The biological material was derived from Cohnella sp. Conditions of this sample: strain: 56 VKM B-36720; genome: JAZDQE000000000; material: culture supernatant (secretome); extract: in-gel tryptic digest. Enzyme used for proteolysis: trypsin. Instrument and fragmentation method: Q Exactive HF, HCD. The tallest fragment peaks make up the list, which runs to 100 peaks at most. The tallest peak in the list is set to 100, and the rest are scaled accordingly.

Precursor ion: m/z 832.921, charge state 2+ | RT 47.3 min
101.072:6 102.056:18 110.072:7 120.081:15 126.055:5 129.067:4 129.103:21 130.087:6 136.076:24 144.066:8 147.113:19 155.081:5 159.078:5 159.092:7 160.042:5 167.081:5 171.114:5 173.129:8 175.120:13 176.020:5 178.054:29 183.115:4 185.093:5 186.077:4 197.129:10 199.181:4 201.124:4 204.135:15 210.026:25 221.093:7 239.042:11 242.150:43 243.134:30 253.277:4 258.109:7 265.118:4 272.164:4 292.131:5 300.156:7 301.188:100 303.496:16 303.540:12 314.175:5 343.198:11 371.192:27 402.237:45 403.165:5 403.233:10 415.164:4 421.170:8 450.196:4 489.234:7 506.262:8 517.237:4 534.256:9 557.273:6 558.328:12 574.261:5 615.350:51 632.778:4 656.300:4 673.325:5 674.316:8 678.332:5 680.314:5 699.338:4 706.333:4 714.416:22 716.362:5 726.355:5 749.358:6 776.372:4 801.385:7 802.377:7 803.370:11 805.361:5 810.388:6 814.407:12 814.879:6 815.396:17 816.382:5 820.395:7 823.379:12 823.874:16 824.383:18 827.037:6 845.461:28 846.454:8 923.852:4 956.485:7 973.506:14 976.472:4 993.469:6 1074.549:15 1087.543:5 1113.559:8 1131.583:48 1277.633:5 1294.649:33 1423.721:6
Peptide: GALEYGTQMVGGVTPGK [99%]
Modified residues: none; Molecular formula: C72H117N19O24S; Share of listed intensity explained: 60%; Cleavages seen: 14 of 16; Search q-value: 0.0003; Precursor neutral mass: 1663.827 Da
Peak assignments:
mz,ion
101.072,a2
102.056,immonium E
129.067,b2
129.103,y1-H2O
130.087,y1-NH3
136.076,immonium Y
147.113,y1
155.081,int PG
159.078,int GT
173.129,int VT-CO
183.115,int VT-H2O
201.124,int VT
204.135,y2
221.093,int YG
242.150,b3
243.134,int LE
301.188,y3
343.198,a4
371.192,b4
402.237,y4
450.196,int YGTQ
506.262,a5
534.256,b5
558.328,y6
615.350,y7
674.316,b7-H2O
714.416,y8
802.377,b8-H2O
803.370,b8-NH3
820.395,b8
845.461,y9
956.485,y10-NH3
973.506,y10
1074.549,y11
1113.559,y12-H2O
1131.583,y12
1277.633,y13-NH3
1294.649,y13